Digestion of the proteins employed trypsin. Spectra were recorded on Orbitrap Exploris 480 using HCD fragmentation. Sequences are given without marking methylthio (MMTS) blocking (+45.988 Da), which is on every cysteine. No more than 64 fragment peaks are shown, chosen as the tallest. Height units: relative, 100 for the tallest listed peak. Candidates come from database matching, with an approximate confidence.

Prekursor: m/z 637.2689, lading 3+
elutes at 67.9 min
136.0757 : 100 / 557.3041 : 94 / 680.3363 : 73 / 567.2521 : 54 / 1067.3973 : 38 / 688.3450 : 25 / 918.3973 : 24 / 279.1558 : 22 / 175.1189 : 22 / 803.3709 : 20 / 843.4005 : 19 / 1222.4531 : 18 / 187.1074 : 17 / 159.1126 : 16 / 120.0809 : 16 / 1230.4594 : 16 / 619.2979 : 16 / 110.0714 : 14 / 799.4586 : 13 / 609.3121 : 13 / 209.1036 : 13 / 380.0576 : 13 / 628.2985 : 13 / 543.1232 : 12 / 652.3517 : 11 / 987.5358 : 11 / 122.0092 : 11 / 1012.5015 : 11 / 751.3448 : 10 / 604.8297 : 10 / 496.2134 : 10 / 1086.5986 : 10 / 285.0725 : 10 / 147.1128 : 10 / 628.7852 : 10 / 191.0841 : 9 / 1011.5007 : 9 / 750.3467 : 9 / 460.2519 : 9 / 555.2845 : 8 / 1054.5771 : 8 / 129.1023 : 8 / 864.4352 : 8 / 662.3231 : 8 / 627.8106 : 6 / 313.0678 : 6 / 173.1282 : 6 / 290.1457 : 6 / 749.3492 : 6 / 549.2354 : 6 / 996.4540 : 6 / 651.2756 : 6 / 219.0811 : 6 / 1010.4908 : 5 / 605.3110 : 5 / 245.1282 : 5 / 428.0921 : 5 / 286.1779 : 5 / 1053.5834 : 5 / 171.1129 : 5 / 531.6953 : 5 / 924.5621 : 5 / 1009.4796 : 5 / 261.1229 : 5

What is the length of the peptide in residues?
The peptide has 17 residues.

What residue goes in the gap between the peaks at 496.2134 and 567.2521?
The spacing comes out at 71.0387. That corresponds to alanine (A), residue mass 71.0371.

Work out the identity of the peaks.
136.0757: immonium Y | 557.3041: y5 | 680.3363: b7 | 567.2521: b6 | 1067.3973: y9 | 688.3450: y6 | 918.3973: y8 | 279.1558: y5(2+) | 175.1189: y1 | 803.3709: y7 | 843.4005: b8 | 1222.4531: b11 | 1230.4594: y10 | 110.0714: immonium H | 209.1036: b2 | 380.0576: int(CDD) | 543.1232: int(YCDD) | 496.2134: b5 | 285.0725: int(YC-28) | 460.2519: y4 | 662.3231: b7-18 | 313.0678: int(YC) | 290.1457: y2 | 428.0921: int(YCD) | 171.1129: int(AV)

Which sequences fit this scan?
HATGEAIYCDDMPAVDR 99%